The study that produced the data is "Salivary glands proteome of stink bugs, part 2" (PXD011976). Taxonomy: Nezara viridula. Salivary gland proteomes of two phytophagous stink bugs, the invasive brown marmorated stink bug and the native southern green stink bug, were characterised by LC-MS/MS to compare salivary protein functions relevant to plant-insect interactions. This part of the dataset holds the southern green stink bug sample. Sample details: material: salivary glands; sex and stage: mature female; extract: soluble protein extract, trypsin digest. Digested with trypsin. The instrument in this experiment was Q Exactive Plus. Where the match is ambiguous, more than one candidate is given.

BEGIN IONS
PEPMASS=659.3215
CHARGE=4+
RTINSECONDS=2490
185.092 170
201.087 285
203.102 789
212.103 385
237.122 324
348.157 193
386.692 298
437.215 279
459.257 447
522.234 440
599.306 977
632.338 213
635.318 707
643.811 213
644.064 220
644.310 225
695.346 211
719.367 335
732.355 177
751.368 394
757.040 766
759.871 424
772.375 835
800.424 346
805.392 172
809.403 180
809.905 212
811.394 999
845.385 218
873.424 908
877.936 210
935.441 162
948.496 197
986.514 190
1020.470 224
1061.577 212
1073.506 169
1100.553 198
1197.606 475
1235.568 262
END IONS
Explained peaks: 185.092 (b_2-H2O) | 203.102 (b_2) | 212.103 (internal PN) | 348.157 (b_3-H2O) | 386.692 (y_6^2+) | 437.215 (y_7^2+) | 522.234 (y_4) | 599.306 (y_10^2+) | 635.318 (y_5) | 695.346 (y_18^3+) | 757.040 (y_20^3+) | 759.871 (y_13^2+) | 772.375 (y_6) | 809.403 (y_14^2+) | 809.905 (y_14^2+ M+1) | 811.394 (y_21^3+) | 873.424 (y_7) | 877.936 (y_15^2+) | 935.441 (y_16^2+) | 986.514 (y_8) | 1100.553 (y_9) | 1197.606 (y_10)
Leading candidate: TTYGQTLDHVSSFPNITHLTMDR, 0.99
Precursor error: +0.9 ppm
Share of listed intensity explained: 68%
Backbone bonds with an ion: 14 of 22
Protein: Farnesyl pyrophosphate synthase (FPPS, A0A386JVA3)
Organism: Nezara viridula
Order not fixed by the main ion series: G4-Q5, T6-L7, S11-F13, T20-R23